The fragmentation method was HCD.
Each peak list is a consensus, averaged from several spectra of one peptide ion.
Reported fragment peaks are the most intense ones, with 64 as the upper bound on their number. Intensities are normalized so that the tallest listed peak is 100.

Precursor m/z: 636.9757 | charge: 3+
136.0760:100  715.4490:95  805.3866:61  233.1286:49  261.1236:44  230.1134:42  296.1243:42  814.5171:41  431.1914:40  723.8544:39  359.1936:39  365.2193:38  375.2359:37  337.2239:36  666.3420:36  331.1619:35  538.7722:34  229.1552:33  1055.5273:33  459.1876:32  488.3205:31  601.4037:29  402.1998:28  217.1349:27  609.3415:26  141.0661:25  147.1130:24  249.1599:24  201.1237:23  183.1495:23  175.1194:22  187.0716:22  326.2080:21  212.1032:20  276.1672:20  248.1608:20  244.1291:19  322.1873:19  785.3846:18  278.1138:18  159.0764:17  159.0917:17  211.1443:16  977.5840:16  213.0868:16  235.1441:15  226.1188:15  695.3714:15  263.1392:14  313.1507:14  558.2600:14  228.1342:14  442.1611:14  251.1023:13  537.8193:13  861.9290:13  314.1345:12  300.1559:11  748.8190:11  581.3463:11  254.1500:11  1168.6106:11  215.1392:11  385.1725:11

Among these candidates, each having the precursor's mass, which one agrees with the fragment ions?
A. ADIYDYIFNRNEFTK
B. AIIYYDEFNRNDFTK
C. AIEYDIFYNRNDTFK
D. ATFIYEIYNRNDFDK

Choice A (ADIYDYIFNRNEFTK).

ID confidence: 99%
Ion assignments: 136.0760 -> imm Y, 147.1130 -> y1, 159.0764 -> a2, 187.0716 -> b2, 248.1608 -> y2, 300.1559 -> b3, 442.1611 -> int YDY, 666.3420 -> y10^2+, 723.8544 -> y11^2+, 805.3866 -> y12^2+, 861.9290 -> y13^2+, 1055.5273 -> y8, 1168.6106 -> y9